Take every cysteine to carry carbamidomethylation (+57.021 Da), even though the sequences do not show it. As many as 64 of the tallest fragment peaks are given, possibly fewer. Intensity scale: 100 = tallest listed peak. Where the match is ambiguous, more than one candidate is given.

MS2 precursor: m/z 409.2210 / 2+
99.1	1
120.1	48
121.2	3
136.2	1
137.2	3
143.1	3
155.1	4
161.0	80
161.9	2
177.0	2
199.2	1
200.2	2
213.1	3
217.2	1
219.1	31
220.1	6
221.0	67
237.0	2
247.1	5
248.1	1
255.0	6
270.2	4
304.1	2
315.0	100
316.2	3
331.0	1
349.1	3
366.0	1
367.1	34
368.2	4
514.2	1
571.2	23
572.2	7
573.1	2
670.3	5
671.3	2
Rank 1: FVGFPDK(+8.01) (confidence 0.99)
Modifications: a heavy SILAC label on K7
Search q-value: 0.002
Protein match: Hyaluronan and proteoglycan link protein 1 (HAPLN1, P10859)
Taxon: Sus scrofa
Labelled peaks: y1-H2O (137.2), y1 (155.1), a2 (219.1), b2 (247.1), y2 (270.2), y3-H2O (349.1), y3 (367.1), y3 isotope (368.2), y5 (571.2), y5 isotope (572.2), y6 (670.3), y6 isotope (671.3)

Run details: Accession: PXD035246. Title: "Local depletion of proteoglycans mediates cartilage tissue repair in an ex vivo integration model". Sample from Sus scrofa domesticus. Recorded for this sample: material: articular cartilage explant; medium: SILAC DMEM with 10% dialyzed FBS, heavy arginine and lysine. Peptides were produced with trypsin as the protease. Data were collected with HCD fragmentation on Orbitrap Fusion Lumos. Fragment masses are of low resolution, good to about 0.5 m/z.